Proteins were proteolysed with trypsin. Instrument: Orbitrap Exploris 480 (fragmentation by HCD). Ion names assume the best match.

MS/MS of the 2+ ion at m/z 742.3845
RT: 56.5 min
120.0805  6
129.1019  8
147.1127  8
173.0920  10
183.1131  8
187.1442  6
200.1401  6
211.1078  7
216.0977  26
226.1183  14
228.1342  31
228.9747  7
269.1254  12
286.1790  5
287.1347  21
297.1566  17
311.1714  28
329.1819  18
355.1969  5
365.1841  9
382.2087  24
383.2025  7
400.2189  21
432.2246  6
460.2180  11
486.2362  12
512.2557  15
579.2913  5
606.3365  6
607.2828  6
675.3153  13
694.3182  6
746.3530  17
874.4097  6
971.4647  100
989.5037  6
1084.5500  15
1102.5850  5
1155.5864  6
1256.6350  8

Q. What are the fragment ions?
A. 147.1127 y1+, 365.1841 y3+, 512.2557 y4+, 675.3153 y5+, 746.3530 y6+, 874.4097 y7+, 971.4647 y8+, 486.2362 y8++, 1084.5500 y9+, 1155.5864 y10+, 1256.6350 y11+, 228.1342 b2+, 329.1819 b3+, 400.2189 b4+, 129.1019 y1-H2O+, 211.1078 b2-NH3+, 311.1714 b3-H2O+, 382.2087 b4-H2O+, 200.1401 a2+, 173.0920 int(TA), 216.0977 int(NT), 226.1183 int(PQ), 269.1254 int(NTA-H2O), 287.1347 int(NTA), 297.1566 int(PQA), 460.2180 int(PQAY), 607.2828 int(PQAYF), 694.3182 int(PQAYFS), 120.0805 immonium F

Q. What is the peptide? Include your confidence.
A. INTALPQAYFSMK, 99%

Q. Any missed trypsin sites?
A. None.

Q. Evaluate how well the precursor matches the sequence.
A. The mass error is +0.2 ppm, as the calculated m/z is 742.3843.